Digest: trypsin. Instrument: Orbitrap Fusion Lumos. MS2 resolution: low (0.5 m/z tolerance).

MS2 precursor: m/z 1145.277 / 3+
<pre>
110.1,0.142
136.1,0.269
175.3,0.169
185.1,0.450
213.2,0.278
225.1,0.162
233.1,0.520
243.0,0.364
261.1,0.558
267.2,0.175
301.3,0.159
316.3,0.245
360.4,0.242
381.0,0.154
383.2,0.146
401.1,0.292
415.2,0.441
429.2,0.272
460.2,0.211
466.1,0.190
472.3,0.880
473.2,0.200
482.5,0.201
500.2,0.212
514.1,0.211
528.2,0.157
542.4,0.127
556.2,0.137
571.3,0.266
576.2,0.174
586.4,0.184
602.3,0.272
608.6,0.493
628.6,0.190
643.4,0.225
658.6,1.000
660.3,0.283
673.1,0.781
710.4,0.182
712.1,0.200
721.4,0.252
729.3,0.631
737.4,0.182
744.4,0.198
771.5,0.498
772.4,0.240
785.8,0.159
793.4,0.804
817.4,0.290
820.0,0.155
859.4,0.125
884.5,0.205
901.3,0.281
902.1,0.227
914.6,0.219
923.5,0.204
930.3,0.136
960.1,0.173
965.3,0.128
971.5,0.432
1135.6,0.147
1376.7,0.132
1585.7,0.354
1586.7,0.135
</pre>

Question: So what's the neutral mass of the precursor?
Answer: Computed: 3432.809 Da. Method: (m/z − 1.00728) × 3.

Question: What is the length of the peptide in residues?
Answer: Residues: 31.

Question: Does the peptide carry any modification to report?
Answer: No, there is none to report.

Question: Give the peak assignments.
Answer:
* 472.3 = y4
* 571.3 = y5
* 771.5 = y7
* 884.5 = y8
* 971.5 = y9
* 213.2 = b2
* 415.2 = b4
* 528.2 = b5
* 608.6 = b11^2
* 673.1 = b12^2
* 729.3 = b13^2
* 1585.7 = b14
* 793.4 = b14^2
* 923.5 = b16^2
* 817.4 = b8-H2O
* 914.6 = b16-H2O^2
* 185.1 = a2
* 110.1 = imm(H)
* 136.1 = imm(Y)
* 473.2 = y4 M+1
* 772.4 = y7 M+1
* 1586.7 = b14 M+1

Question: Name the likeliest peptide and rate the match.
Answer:
1. VLSDLLGHENHEIQPYVNGALYSILSVPSIR - secure

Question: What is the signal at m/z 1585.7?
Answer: The ion b14 gives the peak at m/z 1585.7; it corresponds to the first 14 residues (VLSDLLGHENHEIQ), charge 1+.

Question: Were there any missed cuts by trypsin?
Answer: Zero missed sites.

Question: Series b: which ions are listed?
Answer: b2, b4, b5, b11, b12, b13, b14 and b16.

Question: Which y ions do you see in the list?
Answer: y4, y5, y7, y8 and y9.